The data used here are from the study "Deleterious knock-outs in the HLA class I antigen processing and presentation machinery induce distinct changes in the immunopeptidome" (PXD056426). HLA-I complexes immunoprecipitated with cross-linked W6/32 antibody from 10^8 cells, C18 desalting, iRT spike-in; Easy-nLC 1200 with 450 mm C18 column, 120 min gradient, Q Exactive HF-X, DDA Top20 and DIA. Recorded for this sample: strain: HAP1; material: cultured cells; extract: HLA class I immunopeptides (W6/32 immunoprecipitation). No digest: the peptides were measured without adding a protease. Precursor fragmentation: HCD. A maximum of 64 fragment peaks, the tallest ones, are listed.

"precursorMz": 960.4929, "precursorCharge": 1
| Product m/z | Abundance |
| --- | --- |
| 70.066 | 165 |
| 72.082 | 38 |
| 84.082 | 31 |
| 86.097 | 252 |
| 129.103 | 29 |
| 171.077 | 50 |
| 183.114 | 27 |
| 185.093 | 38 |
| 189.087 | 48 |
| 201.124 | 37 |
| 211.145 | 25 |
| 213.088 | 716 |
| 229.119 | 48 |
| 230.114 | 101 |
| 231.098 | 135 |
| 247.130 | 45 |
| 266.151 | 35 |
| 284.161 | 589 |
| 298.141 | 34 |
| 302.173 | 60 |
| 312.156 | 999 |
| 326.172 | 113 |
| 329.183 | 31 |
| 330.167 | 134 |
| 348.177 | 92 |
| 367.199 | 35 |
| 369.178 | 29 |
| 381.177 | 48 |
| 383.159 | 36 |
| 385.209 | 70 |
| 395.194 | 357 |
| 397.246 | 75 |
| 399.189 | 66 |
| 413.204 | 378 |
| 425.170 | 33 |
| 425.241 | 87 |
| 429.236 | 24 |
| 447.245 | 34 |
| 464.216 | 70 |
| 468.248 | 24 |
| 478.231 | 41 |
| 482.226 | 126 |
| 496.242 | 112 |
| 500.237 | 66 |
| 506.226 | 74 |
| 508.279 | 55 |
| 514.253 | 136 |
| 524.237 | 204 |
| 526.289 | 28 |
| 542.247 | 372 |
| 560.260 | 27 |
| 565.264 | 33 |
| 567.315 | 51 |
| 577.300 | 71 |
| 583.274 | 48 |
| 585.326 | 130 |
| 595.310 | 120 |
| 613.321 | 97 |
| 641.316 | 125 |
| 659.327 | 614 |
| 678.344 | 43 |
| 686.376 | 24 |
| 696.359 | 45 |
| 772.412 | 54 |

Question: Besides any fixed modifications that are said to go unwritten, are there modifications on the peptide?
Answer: No modifications to list.

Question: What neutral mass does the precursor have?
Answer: With 1.00728 as the proton mass, (m/z − 1.00728) × 1 = 959.486 Da.

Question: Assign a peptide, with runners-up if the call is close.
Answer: STLPDVTEV
Probability correct: 99%

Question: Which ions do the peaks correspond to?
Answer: 247.13 = y2 | 348.18 = y3 | 447.25 = y4 | 659.33 = y6 | 772.41 = y7 | 189.09 = b2 | 302.17 = b3 | 514.25 = b5 | 613.32 = b6 | 229.12 = y2-H2O | 330.17 = y3-H2O | 429.24 = y4-H2O | 641.32 = y6-H2O | 496.24 = b5-H2O | 595.31 = b6-H2O | 696.36 = b7-H2O | 585.33 = a6 | 312.16 = int. PDV | 326.17 = int. LPD | 413.20 = int. PDVT | 425.24 = int. LPDV | 542.25 = int. PDVTE | 70.07 = immonium P | 72.08 = immonium V | 86.10 = immonium L/I

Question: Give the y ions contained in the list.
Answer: y2, y3, y4, y6 and y7.

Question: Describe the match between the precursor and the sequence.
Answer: Taking 960.4884 as the calculated m/z, the error equals +4.7 ppm.

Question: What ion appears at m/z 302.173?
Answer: The signal at m/z 302.173 is annotated b3: the first 3 residues (STL), charge 1+.